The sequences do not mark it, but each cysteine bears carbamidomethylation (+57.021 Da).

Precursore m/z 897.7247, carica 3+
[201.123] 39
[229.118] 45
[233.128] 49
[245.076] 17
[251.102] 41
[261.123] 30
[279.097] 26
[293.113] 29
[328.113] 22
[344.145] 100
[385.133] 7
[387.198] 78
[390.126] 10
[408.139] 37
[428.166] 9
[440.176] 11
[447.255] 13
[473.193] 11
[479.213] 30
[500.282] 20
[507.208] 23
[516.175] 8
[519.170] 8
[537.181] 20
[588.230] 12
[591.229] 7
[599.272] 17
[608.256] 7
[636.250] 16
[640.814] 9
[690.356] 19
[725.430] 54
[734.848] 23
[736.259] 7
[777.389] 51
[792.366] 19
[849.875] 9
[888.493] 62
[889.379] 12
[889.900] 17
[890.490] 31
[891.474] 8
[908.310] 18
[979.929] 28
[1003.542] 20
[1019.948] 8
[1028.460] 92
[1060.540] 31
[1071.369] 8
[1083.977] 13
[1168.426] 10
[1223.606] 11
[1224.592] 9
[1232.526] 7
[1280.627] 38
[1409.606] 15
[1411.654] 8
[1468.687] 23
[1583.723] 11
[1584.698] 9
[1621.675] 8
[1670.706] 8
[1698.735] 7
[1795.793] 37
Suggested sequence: VEDYEPYPDDGMGYGDYPKLPDR
Assignment confidence: 99%
Other possibilities: nothing close
PTMs: none | Theoretical neutral mass: 2690.1483 Da | Backbone bonds with an ion: 17 of 22 | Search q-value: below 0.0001 | From protein: NADH dehydrogenase [ubiquinone] 1 beta subcomplex subunit 8, mitochondrial (NDUFB8, O95169) | Organism: Homo sapiens | Order not shown by the fragments: V1-E2, G15-D16, P18-K19, P21-R23
Annotated peaks: 344.145 [b3]; 1028.460 [y18++]; 387.198 [y3]; 888.493 [y7]; 725.430 [y6]; 233.128 [int. PY-CO]; 229.118 [b2]; 251.102 [int. DY-CO]; 201.123 [a2]; 1280.627 [y11]; 1795.793 [y16]; 408.139 [int. EDY]; 1060.540 [y9]; 479.213 [a4]; 261.123 [int. PY]; 293.113 [int. YE]; 979.929 [y17++]; 279.097 [int. DY]; 734.848 [y13++]; 507.208 [b4]; 1468.687 [y13]; 328.113 [int. PDD]; 537.181 [int. EDYE]; 500.282 [y4]; 792.366 [y14++]; 245.076 [int. ED]; 636.250 [b5]; 1083.977 [y19-H2O++]; 588.230 [int. PYPDD]; 1583.723 [y14]; 1223.606 [y10]; 849.875 [y15++]; 640.814 [y11++]; 516.175 [int. PDDGM]; 1019.948 [y18-NH3++]; 1411.654 [y12]; 1698.735 [y15]; 385.133 [int. PDDG]; 608.256 [a5]

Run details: Species listed for the study: Homo sapiens and Mus musculus. The enzyme used for digestion was trypsin. Instrument | Q Exactive.